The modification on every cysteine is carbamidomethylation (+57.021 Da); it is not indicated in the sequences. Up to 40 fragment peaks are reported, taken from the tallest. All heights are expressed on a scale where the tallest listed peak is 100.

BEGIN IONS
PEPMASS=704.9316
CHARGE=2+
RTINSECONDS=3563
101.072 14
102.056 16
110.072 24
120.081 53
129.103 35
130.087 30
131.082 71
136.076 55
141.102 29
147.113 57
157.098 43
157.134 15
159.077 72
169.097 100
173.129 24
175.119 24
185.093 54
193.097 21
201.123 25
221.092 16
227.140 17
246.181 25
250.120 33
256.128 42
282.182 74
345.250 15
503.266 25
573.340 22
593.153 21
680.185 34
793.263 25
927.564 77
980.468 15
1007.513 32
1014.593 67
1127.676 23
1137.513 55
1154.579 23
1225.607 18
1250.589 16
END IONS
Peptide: PALLSPIVSGSVLR
Estimated probability: 90%
Modifications: none
Theoretical neutral mass: 1407.8449 Da
Precursor error: +2.6 ppm
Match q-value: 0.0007
Observed mass: 1407.849 Da
Order not fixed by the main ion series: P1-A2, P6-L13
Ions assigned: {"y1+": 175.119, "y9+": 927.564, "y10+": 1014.593, "y11+": 1127.676, "b2+": 169.097, "b3+": 282.182, "a2+": 141.102}

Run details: Digested with trypsin. Fragmented by HCD.